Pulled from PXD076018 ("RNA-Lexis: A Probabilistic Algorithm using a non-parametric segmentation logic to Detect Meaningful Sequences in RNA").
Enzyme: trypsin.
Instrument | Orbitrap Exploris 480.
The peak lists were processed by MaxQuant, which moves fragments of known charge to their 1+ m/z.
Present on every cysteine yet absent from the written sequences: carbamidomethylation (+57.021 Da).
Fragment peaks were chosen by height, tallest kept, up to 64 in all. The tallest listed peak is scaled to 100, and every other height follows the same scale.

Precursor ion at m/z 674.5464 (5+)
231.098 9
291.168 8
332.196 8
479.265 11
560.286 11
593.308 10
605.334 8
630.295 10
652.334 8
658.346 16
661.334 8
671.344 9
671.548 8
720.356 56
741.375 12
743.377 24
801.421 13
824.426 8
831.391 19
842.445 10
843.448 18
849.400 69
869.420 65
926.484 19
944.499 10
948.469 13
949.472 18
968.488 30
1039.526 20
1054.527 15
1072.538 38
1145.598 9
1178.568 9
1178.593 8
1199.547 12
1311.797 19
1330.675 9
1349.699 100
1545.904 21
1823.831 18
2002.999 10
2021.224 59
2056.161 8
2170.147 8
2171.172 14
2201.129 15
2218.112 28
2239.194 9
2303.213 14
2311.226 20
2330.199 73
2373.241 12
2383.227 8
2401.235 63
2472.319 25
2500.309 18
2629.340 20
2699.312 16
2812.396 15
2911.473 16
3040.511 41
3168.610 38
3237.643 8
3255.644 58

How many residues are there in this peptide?
It has 29 residues.

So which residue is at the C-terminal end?
It is lysine (K).

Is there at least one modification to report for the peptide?
Yes, modified as follows: deamidation on N19.

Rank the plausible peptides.
ISKEVLAGRPLFPHVLCHN(+0.98)CAVEFNFGQK
Probability correct: 90%
Could also be: none

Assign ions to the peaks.
| m/z | ion |
|---|---|
| 332.196 | y(3) |
| 479.265 | y(4) |
| 593.308 | y(5) |
| 869.420 | y(7) |
| 968.488 | y(8) |
| 1039.526 | y(9) |
| 1199.547 | y(10) |
| 1823.831 | y(15) |
| 2699.312 | y(23) |
| 2812.396 | y(24) |
| 2911.473 | y(25) |
| 3040.511 | y(26) |
| 3168.610 | y(27) |
| 3255.644 | y(28) |
| 1311.797 | b(12) |
| 1545.904 | b(14) |
| 2170.147 | b(19) |
| 2330.199 | b(20) |
| 2401.235 | b(21) |
| 2500.309 | b(22) |
| 2629.340 | b(23) |
| 3237.643 | y(28)-H2O |
| 2383.227 | b(21)-H2O |
| 2373.241 | a(21) |
| 2472.319 | a(22) |

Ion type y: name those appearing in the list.
y3, y4, y5, y7, y8, y9, y10, y15, y23, y24, y25, y26, y27 and y28.

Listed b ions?
b12, b14, b19, b20, b21, b22 and b23.

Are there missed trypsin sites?
1 missed, following K3.

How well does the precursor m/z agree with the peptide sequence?
We calculate m/z 674.5464, so the error is -0.1 ppm.